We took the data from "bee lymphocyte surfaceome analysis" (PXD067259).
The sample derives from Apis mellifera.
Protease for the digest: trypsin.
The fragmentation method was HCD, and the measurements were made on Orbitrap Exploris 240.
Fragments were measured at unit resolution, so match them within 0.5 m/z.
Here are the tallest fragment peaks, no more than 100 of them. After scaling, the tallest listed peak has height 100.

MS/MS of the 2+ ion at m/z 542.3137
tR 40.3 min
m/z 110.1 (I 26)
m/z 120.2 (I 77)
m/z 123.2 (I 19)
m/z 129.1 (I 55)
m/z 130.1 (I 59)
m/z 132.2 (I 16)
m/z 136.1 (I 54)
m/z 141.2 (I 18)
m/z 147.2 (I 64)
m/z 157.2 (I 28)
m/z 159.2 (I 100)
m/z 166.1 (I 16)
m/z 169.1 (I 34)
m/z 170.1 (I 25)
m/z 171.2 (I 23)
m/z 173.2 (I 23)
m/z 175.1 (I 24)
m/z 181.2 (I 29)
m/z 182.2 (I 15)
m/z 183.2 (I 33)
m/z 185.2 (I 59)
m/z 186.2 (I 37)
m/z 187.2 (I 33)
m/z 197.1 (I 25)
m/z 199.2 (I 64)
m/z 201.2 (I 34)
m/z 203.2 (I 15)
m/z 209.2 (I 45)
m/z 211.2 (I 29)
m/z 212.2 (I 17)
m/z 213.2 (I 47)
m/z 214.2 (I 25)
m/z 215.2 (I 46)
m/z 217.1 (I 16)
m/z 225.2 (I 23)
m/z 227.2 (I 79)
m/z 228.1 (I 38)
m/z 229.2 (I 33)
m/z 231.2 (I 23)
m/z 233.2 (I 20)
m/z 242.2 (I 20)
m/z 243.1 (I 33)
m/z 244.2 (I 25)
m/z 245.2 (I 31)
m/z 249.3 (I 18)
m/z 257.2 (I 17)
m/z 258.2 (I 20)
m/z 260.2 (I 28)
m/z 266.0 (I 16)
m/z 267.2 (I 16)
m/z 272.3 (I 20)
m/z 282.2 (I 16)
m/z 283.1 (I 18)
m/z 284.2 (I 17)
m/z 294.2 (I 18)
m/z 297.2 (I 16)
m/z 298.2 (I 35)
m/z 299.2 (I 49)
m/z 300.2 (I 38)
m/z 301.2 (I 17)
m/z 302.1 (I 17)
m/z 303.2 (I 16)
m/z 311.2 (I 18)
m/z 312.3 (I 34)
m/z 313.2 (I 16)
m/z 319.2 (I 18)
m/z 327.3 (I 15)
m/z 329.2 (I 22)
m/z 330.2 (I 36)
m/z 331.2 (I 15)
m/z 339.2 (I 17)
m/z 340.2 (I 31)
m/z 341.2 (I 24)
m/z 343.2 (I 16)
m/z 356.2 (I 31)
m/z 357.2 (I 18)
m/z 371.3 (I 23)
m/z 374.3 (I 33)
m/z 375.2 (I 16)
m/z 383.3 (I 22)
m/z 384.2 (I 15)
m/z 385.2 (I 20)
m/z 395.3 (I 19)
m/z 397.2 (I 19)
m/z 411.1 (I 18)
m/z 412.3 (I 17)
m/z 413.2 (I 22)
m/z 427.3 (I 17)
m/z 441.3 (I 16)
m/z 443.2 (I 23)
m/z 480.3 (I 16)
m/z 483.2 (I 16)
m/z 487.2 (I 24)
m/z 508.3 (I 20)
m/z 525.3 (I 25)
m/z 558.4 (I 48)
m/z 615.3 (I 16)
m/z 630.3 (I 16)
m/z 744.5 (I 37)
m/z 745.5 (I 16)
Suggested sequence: EPIWALNLK
Conf.: 0.99
Elemental formula: C52H82N12O13
Theoretical neutral mass: 1082.6124 Da
Explained intensity: 21%
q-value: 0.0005
Protein match: Uncharacterized protein LOC410793 (LOC410793, A0A7M7GX17)
Position in protein: 164-172
Species: Apis mellifera
Residues whose order the peaks leave open: E1-P2, A5-L6
Annotated peaks: 159.2 = immonium W | 227.2 = b2 | 199.2 = a2 | 147.2 = y1 | 558.4 = y5 | 744.5 = y6 | 312.3 = a3 | 374.3 = y3 | 340.2 = b3 | 260.2 = y2 | 242.2 = y2-H2O | 508.3 = b4-H2O | 745.5 = y6 isotope